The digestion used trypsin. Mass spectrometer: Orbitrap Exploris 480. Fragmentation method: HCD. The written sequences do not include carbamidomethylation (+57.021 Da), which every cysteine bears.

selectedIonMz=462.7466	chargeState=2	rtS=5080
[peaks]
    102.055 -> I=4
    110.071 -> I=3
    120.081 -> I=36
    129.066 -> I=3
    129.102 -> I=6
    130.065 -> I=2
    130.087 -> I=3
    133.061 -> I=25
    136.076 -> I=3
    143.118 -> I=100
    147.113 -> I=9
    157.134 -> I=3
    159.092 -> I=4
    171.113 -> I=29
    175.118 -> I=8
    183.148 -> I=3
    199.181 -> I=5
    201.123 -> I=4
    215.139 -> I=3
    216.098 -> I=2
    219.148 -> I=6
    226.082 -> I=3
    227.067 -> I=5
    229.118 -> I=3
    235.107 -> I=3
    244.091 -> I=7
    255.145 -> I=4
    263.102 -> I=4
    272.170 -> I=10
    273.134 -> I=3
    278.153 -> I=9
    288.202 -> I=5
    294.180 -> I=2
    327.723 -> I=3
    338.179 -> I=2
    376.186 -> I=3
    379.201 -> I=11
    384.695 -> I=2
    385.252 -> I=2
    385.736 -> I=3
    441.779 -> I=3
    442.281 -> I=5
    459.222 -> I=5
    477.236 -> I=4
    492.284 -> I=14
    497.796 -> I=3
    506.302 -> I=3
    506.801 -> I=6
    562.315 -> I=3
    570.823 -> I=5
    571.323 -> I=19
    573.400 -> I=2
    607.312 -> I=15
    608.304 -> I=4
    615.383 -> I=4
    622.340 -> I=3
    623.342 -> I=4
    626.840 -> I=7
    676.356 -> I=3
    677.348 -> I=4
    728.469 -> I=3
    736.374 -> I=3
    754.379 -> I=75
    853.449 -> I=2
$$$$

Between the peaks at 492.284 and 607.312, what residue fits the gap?
The step is 115.028; aspartate (D) has residue mass 115.027 and matches it.

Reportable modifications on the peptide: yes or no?
None to report.

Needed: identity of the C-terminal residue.
That is lysine (K).

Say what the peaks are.
147.113,y1
278.153,y2
379.201,y3
492.284,y4
607.312,y5
754.379,y6
853.449,y7
171.113,b2
129.102,y1-H2O
130.087,y1-NH3
736.374,y6-H2O
143.118,a2
201.123,internal DL-CO
215.139,internal LT
229.118,internal DL
235.107,internal FD-CO
263.102,internal FD
376.186,internal FDL
477.236,internal FDLT
120.081,imm. F

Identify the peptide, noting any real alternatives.
AVFDLTMK (99%)